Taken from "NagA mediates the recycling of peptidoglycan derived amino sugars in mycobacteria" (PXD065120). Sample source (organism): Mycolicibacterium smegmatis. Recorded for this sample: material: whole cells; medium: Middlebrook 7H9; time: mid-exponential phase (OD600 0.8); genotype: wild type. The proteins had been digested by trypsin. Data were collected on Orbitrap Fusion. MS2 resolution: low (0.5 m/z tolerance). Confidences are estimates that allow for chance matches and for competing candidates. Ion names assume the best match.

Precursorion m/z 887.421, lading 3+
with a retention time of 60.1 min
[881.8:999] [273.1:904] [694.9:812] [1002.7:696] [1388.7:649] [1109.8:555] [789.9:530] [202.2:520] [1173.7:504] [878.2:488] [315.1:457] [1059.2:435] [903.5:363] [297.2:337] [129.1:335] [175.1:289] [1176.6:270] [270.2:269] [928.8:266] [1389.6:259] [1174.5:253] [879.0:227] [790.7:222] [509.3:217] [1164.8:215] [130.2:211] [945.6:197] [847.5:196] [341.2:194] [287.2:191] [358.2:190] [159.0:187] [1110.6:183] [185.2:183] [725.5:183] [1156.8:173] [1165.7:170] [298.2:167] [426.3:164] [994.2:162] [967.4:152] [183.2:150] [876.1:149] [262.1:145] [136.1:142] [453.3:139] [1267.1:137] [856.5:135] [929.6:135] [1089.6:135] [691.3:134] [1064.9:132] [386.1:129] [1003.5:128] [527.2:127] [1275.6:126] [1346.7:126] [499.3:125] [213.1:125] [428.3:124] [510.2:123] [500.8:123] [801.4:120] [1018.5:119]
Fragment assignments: 136.1 = Y immonium | 159.0 = W immonium | 175.1 = y1 | 262.1 = y2 | 287.2 = a2 | 297.2 = b2-H2O | 315.1 = b2 | 527.2 = b4-NH3 or y13+++ | 725.5 = y12++ | 789.9 = y13++ | 847.5 = y14++ | 881.8 = parent-H2O+++ | 928.8 = y15++ | 967.4 = b7 | 1002.7 = y16++ | 1059.2 = y17++ | 1109.8 = y18++ | 1173.7 = y19++ | 1267.1 = y20++
Suggested sequence: QWQTLFYDERYSQTNLSTHSR (0.99)
PTMs: none | From protein: Acetolactate synthase (ilvB, I7FZV4) | Protein positions: 515-535 | Organism: Mycolicibacterium smegmatis | Stretches of unproven order: R10-H19